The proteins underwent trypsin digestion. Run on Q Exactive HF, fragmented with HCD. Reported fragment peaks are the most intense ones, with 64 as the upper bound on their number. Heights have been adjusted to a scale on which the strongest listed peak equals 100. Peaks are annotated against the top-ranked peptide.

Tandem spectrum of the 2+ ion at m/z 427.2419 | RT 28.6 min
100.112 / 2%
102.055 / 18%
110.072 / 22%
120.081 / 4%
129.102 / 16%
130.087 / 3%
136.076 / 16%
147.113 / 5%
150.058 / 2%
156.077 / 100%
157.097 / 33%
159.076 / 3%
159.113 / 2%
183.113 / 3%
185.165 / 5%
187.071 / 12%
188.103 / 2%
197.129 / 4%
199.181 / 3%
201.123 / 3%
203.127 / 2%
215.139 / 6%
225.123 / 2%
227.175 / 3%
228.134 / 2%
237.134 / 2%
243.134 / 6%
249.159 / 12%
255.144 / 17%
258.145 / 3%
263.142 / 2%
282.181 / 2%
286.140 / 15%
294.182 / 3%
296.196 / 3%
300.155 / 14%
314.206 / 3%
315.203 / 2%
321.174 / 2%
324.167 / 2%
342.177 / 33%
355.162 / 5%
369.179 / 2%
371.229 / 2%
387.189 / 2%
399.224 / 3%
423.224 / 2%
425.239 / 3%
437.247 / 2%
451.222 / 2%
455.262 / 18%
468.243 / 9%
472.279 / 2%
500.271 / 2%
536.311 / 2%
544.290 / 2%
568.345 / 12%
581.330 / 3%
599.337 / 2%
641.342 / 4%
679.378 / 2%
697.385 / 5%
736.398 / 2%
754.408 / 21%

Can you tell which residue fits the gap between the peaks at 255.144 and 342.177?
A residue mass of 87.032, that of serine (S), matches the observed gap of 87.033.

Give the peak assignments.
102.055 Imm-E, 110.072 Imm-H, 129.102 a2, 156.077 y1, 157.097 b2, 159.076 int. GE-CO, 183.113 int. IS-H2O, 187.071 int. GE, 199.181 int. LI-CO, 201.123 int. IS, 215.139 int. EL-CO, 225.123 int. EL-H2O, 227.175 int. LI, 228.134 y4++, 237.134 y2-H2O, 243.134 int. EL, 255.144 y2, 258.145 a3, 286.140 b3, 296.196 int. LIS-H2O, 300.155 int. GEL, 314.206 int. LIS, 324.167 y3-H2O, 342.177 y3, 371.229 a4, 399.224 b4, 437.247 y4-H2O, 455.262 y4, 568.345 y5, 581.330 b6-H2O, 599.337 b6, 679.378 y6-H2O, 697.385 y6, 736.398 y7-H2O, 754.408 y7

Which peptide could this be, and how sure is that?
- VGELISVH | 99%

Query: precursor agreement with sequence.
Theory gives m/z 427.2425; the error is then -1.5 ppm.

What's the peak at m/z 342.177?
m/z 342.177 is identified as y3, representing the last 3 residues (SVH), charge 1+.